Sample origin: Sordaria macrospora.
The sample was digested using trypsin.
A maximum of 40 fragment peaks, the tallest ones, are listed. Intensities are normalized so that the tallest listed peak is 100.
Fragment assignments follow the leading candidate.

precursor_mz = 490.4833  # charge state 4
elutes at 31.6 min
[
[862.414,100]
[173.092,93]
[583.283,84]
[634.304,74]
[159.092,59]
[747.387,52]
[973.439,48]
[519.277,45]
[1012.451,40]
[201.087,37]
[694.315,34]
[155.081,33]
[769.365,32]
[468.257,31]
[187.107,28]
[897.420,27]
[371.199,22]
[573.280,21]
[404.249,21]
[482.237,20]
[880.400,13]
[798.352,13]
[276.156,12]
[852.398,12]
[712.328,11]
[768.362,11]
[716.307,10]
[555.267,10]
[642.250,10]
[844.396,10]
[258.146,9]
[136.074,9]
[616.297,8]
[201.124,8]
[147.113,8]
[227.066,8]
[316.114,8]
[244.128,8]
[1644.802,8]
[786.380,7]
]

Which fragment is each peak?
862.414 -> y7 | 173.092 -> a2 | 634.304 -> y5 | 159.092 -> W immonium | 747.387 -> y6 | 973.439 -> y8-NH3 | 519.277 -> y4 | 201.087 -> b2 | 468.257 -> int(DVRP) | 404.249 -> y3 | 276.156 -> y2 | 555.267 -> int(RPDW) | 642.250 -> int(PDWQD) | 258.146 -> y2-H2O | 616.297 -> y5-H2O | 147.113 -> y1 | 316.114 -> b3 | 244.128 -> int(DK)

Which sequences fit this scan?
AEDVRPDWQDLDDKEK, 99%

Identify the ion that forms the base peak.
The ion observed at m/z 862.414 is y7. It represents the last 7 residues (DLDDKEK), charge 1+.